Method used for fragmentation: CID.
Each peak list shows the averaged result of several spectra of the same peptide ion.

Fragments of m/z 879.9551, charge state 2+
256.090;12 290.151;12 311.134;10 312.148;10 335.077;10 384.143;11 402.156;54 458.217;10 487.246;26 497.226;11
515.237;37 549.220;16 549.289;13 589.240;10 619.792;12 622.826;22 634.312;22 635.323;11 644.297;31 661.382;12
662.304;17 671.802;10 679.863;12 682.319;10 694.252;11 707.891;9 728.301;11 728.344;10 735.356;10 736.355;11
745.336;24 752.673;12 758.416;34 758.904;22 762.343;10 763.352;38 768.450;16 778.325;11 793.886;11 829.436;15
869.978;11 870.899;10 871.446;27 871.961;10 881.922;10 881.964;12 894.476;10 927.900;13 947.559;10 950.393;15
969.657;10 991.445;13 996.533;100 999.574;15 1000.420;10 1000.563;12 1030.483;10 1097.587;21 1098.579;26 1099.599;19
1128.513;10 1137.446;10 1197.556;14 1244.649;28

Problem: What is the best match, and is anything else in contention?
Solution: GGETGIFTPMHMVLLR, 99%

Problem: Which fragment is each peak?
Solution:
384.14 → b5-H2O
402.16 → b5
487.25 → a6
497.23 → b6-H2O
515.24 → b6
549.29 → y9 2+
622.83 → y10 2+
634.31 → a7
635.32 → a7 13C
644.30 → b7-H2O
662.30 → b7
707.89 → y12 2+
735.36 → a8
736.36 → b14 2+
745.34 → b8-H2O
758.42 → y13 2+
763.35 → b8
768.45 → y6
871.45 → prec-NH3 2+
871.96 → prec-NH3 2+ 13C
991.45 → b10
996.53 → y8
1097.59 → y9
1098.58 → y9 13C
1099.60 → y9 13C2
1128.51 → b11
1244.65 → y10

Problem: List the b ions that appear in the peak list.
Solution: b5, b6, b7, b8, b10, b11 and b14.

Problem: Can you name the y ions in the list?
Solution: y6, y8, y9, y10, y12 and y13.

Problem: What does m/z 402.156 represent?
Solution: The m/z 402.156 peak is b5, meaning the first 5 residues (GGETG), charge 1+.